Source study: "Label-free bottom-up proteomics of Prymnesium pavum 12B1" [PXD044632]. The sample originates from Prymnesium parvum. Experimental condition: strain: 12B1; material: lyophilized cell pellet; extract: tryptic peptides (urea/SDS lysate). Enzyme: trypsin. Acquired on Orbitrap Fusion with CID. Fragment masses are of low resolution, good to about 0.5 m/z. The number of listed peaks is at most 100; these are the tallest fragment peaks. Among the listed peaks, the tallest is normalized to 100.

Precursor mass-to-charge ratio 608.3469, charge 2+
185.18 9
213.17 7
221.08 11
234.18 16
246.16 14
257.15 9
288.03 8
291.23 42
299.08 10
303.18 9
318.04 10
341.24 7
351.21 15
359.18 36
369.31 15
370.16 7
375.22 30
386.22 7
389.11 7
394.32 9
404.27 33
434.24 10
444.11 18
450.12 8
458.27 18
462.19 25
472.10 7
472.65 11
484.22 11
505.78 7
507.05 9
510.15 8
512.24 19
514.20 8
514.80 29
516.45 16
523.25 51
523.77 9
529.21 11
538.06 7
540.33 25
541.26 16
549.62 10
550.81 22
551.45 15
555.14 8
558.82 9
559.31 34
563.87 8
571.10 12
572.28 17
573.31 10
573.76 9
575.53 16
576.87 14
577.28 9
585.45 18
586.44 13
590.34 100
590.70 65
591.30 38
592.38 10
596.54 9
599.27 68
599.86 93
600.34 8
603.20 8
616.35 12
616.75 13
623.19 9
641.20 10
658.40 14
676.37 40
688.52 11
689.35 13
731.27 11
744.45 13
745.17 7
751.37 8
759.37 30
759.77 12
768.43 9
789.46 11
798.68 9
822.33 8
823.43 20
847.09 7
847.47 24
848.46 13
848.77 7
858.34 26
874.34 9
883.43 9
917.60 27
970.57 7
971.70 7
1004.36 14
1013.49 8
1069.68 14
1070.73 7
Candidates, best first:
1) VAQQLTSIEVK (confidence 99%)
Modifications: none; Molecular formula: C53H94N14O18; Backbone bonds with an ion: 8 of 10; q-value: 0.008; Protein's organism: Prymnesium parvum; Measured neutral mass: 1214.679 Da
Assignments:
* 246.16 = y2
* 375.22 = y3
* 575.53 = y5
* 676.37 = y6
* 789.46 = y7
* 917.60 = y8
* 559.31 = y10²⁺
* 299.08 = b3
* 540.33 = b5
* 970.57 = b9
* 1069.68 = b10
* 386.22 = y7-H2O²⁺
* 823.43 = b8-H2O
* 523.25 = y9²⁺ or b5-NH3
* 599.27 = precursor-H2O²⁺
* 1070.73 = b10+i